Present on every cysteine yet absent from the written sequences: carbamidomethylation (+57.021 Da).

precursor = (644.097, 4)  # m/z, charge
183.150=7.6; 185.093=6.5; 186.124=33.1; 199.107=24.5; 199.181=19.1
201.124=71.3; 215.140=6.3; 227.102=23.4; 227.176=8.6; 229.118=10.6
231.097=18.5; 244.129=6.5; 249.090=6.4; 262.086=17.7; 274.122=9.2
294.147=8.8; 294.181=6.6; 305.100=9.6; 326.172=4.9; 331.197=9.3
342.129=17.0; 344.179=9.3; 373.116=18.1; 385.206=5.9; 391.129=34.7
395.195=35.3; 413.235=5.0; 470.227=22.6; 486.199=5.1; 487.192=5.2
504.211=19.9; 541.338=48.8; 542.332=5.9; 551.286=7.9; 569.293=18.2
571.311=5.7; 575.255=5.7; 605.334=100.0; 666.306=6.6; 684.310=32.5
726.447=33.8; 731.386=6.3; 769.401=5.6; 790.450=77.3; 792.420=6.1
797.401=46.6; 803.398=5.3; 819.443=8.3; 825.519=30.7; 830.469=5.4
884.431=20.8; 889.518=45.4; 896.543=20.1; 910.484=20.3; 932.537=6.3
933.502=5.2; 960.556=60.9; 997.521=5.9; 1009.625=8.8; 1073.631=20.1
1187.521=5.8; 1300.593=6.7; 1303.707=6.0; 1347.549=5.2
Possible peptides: {"LSPEDKVDILCTELAVGKPITM[+15.9949]K": "99%"}
Formula: C112H193N27O37S2
Monoisotopic mass: 2572.3492 Da
Bonds covered: 12 of 22
Protein: Aconitate hydratase, mitochondrial (SMACR_03518, A0A8S9A201)
Location: 685-707
Organism: Sordaria macrospora
Assigned peaks: 201.124 b2, 294.147 y2, 326.172 internal TEL-H2O, 331.197 y3-CH4SO, 342.129 internal PED, 344.179 internal TEL, 373.116 internal CTE-H2O, 385.206 b7(2+), 391.129 internal CTE, 395.195 y3, 413.235 internal ELAV, 470.227 internal PEDK, 504.211 internal LCTE, 569.293 internal PEDKV, 605.334 y5, 726.447 y7-CH4SO, 769.401 b7, 790.450 y7, 825.519 y8-CH4SO, 884.431 b8, 889.518 y8, 960.556 y9, 997.521 b9, 1073.631 y10, 1303.707 y12

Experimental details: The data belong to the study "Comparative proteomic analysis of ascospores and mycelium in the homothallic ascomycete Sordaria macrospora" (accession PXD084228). Material from Sordaria macrospora was analysed. Sample conditions: genotype: wild type; medium: SWG medium. Digestion of the proteins employed trypsin. Mass spectrometer: Q Exactive HF. Fragmentation method: HCD.